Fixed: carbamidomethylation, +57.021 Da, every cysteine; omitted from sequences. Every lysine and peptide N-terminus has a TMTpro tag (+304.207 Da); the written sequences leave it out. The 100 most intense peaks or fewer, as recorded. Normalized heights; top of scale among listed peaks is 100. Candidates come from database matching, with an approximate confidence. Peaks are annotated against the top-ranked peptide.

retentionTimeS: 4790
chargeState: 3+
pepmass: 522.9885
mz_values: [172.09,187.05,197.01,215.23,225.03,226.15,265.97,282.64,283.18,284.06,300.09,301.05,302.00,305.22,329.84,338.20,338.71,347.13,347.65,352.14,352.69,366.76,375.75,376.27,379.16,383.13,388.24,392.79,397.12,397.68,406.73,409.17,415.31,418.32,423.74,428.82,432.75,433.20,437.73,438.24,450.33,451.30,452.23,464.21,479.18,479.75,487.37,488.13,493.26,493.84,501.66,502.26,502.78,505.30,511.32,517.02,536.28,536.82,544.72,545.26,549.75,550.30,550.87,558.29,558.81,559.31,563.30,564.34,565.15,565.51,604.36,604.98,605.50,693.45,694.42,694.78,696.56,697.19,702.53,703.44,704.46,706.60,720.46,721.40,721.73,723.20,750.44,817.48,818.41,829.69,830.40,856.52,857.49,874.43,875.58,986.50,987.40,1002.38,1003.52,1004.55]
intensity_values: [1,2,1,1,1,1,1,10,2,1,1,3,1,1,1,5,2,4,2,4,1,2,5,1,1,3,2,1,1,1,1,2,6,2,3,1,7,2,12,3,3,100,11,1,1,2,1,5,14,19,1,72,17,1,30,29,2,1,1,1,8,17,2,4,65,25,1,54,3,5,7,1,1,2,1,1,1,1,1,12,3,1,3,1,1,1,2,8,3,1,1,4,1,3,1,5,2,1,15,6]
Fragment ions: 282.64: y2²⁺; 366.76: y4-H2O²⁺; 375.75: y4²⁺; 423.74: y5-H2O²⁺; 432.75: y5²⁺; 437.73: b5²⁺; 451.30: y1; 452.23: y1 M+1; 493.26: b6-H2O²⁺; 502.26: b6²⁺; 517.02: precursor-H2O³⁺; 549.75: b7-H2O²⁺; 558.81: b7²⁺; 564.34: y2; 565.15: y2 M+1; 604.36: b2; 693.45: y3; 694.42: y3 M+1; 703.44: b3; 704.46: b3 M+1; 750.44: y4; 817.48: b4; 818.41: b4 M+1; 856.52: b5-H2O; 857.49: b5-H2O M+1; 874.43: b5; 875.58: b5 M+1; 986.50: b6-NH3; 987.40: b6-NH3 M+1; 1003.52: b6; 1004.55: b6 M+1
ID: LWVNGELK
Probability: 0.99
PTMs: only the fixed ones
Chemical formula: C61[13C]14H121N13[15N]4O18
Bond coverage: 6 of 7
Precursor neutral mass: 1565.944 Da
Order not shown by the fragments: L1-W2

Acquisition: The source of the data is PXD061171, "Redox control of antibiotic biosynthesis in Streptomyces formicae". Sampled organism(s): Streptomyces formicae. Sample details: material: whole-cell biomass; medium: SFM agar; time: 5 days growth. Proteolytic enzyme: trypsin. Peptides were fragmented with CID and the spectra were recorded on Orbitrap Eclipse. Fragment masses are of low resolution, good to about 0.5 m/z.